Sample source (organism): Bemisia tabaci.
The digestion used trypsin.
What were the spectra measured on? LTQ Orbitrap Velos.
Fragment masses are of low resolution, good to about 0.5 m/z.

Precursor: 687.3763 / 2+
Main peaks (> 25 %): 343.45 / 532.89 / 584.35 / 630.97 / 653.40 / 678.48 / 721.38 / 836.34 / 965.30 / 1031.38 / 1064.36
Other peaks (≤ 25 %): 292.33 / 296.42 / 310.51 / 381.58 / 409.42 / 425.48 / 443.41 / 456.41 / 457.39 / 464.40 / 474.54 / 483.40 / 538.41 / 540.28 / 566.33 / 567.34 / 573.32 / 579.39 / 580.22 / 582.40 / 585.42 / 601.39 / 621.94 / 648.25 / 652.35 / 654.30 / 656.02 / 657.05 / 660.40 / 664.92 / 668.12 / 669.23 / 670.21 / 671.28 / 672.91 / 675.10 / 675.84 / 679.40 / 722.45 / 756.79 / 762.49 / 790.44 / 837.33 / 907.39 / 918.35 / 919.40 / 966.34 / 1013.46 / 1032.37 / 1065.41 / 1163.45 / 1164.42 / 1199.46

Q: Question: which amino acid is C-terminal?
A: Arginine, symbol R.

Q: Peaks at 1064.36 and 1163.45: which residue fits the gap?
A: The residue mass of valine (V) is 99.07, which matches the gap of 99.09.

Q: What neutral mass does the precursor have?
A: From (m/z − 1.00728) × 2 we get 1372.738 Da.

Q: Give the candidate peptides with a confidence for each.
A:
#1 LPVVEDHQLPAR [probable]

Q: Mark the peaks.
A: {"292.33": "b3-H2O", "409.42": "b4", "456.41": "y4", "457.39": "y4 13C", "483.40": "y8++", "532.89": "y9++", "538.41": "b5", "566.33": "y5-H2O", "582.40": "y10++", "584.35": "y5", "585.42": "y5 13C", "621.94": "y11-H2O++", "630.97": "y11++", "653.40": "b6", "654.30": "b6 13C", "678.48": "p-H2O++", "721.38": "y6", "722.45": "y6 13C", "790.44": "b7", "836.34": "y7", "837.33": "y7 13C", "918.35": "b8", "919.40": "b8 13C", "965.30": "y8", "966.34": "y8 13C", "1013.46": "b9-H2O", "1031.38": "b9", "1032.37": "b9 13C", "1064.36": "y9", "1065.41": "y9 13C", "1163.45": "y10", "1164.42": "y10 13C", "1199.46": "b11"}

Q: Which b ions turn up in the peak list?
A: b4, b5, b6, b7, b8, b9 and b11.

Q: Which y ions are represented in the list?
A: y4, y5, y6, y7, y8, y9, y10 and y11.